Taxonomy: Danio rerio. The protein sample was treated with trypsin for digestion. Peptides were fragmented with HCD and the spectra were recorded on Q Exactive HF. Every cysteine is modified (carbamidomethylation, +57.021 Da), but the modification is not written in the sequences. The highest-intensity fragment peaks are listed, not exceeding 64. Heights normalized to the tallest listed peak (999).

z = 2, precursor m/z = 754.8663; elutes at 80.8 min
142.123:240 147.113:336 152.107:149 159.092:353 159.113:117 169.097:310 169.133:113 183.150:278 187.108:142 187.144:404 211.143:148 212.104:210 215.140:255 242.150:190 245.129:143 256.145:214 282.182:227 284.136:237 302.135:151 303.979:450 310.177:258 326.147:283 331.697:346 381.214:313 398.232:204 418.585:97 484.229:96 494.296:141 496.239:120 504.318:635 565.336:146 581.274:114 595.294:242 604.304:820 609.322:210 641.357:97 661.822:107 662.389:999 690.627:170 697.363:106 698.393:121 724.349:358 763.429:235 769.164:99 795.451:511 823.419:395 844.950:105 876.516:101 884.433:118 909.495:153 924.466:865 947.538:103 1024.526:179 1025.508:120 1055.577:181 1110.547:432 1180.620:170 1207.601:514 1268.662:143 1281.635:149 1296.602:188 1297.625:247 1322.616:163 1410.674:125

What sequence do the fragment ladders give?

The precursor has m/z 754.8663 and charge 2+, which gives a neutral mass of 1507.718 Da.

y series, C-terminal residue first, counted from water plus a proton (19.018):
y1 147.113: +128.095 = K
y2 310.177: +163.064 = Y
y? 496.239: +186.062 = maybe W, or A + D, or E + G; order not shown
y? 609.322: +113.083 = L/I
y? 724.349: +115.027 = D
y? 823.419: +99.070 = V
y? 924.466: +101.047 = T
y? 1110.547: +186.081 = W
y? 1207.601: +97.054 = P
y? 1322.616: +115.015 = D
From the last y ion to the intact peptide (MH+): 186.11 = maybe S + V; order not shown

b series | from N-terminus | start H+ (1.007):
b2 187.108: +186.101 = maybe S + V; order not shown
b3 302.135: +115.027 = D

These steps get as far as [186.101 Da]DPWTVDL[186.062 Da]YK, leaving the gaps open. L is written for L/I.

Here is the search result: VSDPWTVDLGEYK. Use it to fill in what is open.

Gap 186.101 -> VS (186.100)
Gap 186.062 -> GE (186.064)
The peptide's calculated mass is 1507.719 Da.

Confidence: confident
Labelled peaks:
  147.113 y1
  310.177 y2
  496.239 y4
  609.322 y5
  724.349 y6
  823.419 y7
  924.466 y8
  1110.547 y9
  1207.601 y10
  604.304 y10++
  1322.616 y11
  661.822 y11++
  187.108 b2
  302.135 b3
  595.294 y10-H2O++
  169.097 b2-H2O
  159.113 a2
  159.092 imm. W